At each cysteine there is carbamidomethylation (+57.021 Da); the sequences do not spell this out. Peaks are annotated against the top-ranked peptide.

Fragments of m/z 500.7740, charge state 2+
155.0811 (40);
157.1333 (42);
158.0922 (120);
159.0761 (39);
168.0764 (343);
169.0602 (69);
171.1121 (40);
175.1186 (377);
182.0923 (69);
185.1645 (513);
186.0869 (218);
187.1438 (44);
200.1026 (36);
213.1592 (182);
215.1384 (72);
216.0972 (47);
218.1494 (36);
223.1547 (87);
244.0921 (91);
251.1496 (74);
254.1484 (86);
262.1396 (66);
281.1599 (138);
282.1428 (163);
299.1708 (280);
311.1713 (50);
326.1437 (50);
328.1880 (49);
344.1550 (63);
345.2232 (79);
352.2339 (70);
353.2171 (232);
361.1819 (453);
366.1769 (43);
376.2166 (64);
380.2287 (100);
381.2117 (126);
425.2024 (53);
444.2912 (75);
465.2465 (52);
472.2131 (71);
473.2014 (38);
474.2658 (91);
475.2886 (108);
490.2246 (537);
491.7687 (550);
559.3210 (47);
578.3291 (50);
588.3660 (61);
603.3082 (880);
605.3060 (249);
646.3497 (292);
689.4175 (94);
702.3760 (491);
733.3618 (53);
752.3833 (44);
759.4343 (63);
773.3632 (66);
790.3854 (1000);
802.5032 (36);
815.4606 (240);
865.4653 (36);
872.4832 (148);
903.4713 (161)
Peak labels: 158.0922: a2, 168.0764: b2-H2O, 169.0602: b2-NH3, 171.1121: int. GL, 175.1186: y1, 185.1645: int. LV-CO, 186.0869: b2, 213.1592: int. LV, 281.1599: b3-H2O, 282.1428: b3-NH3, 299.1708: b3, 344.1550: y3-NH3, 361.1819: y3, 380.2287: b4-H2O, 381.2117: b4-NH3, 472.2131: y4-H2O, 473.2014: y4-NH3, 490.2246: y4, 491.7687: parent-H2O^2, 603.3082: y5, 702.3760: y6, 815.4606: y7, 872.4832: y8
Sequence: QGLVIEGER (0.99)
Modified residues: none | Elemental formula: C42H73N13O15 | Monoisotopic mass: 999.5349 Da | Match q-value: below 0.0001 | Residues the ladder does not order: G7-E8
Likely interfering peptide: QAITIVGTAK [z=2] - 200.1026: b2, 218.1494: y2, 376.2166: y4, 475.2886: y5, 588.3660: y6, 689.4175: y7, 802.5032: y8

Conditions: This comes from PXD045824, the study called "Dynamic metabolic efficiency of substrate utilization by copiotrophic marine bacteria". Species listed for the study: Alteromonas macleodii and Ruegeria pomeroyi DSS-3. Conditions of this sample: strain: DSS-3; material: cells; medium: acetate. The sample was digested using trypsin. MS/MS acquired on Orbitrap Fusion.